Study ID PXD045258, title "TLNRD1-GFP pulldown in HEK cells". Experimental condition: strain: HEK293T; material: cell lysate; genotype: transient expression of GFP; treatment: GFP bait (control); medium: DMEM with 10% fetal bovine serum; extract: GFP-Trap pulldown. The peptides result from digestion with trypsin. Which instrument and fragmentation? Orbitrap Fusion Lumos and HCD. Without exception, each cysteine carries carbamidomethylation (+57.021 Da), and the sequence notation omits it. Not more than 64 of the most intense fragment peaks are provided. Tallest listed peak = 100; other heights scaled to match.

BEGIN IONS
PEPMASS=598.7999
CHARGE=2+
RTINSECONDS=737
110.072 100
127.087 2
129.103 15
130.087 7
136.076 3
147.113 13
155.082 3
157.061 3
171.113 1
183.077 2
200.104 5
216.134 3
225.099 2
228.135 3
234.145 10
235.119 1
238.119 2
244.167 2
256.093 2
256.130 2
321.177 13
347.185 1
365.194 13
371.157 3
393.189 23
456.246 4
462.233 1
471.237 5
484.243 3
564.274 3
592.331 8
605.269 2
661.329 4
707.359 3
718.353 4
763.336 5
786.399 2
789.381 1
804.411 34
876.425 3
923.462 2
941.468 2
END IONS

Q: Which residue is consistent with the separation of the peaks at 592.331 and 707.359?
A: For a gap of 115.028, the match is aspartate (D), with residue mass 115.027.

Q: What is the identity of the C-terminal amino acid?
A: K = lysine.

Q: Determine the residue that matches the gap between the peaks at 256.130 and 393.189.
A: The gap comes to 137.059. The residue that fits is histidine (H), residue mass 137.059.

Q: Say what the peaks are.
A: 147.113 [y1] | 234.145 [y2] | 321.177 [y3] | 592.331 [y6] | 707.359 [y7] | 804.411 [y8] | 941.468 [y9] | 471.237 [y9++] | 157.061 [b1] | 256.130 [b2] | 393.189 [b3] | 605.269 [b5] | 763.336 [b7] | 876.425 [b8] | 129.103 [y1-H2O] | 130.087 [y1-NH3] | 216.134 [y2-H2O] | 786.399 [y8-H2O] | 923.462 [y9-H2O] | 462.233 [y9-H2O++] | 238.119 [b2-H2O] | 228.135 [a2] | 365.194 [a3] | 171.113 [int. GI] | 235.119 [int. HP] | 371.157 [int. PDTG] | 484.243 [int. PDTGI] | 110.072 [imm(H)]

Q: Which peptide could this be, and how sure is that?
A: [Formyl]-QVHPDTGISSK
How sure: fairly confident, 90%

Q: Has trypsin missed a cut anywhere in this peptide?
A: None were missed.

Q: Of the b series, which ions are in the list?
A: b1, b2, b3, b5, b7 and b8.

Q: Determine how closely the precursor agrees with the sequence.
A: The m/z should be 598.7989 in theory, so the error is +1.6 ppm.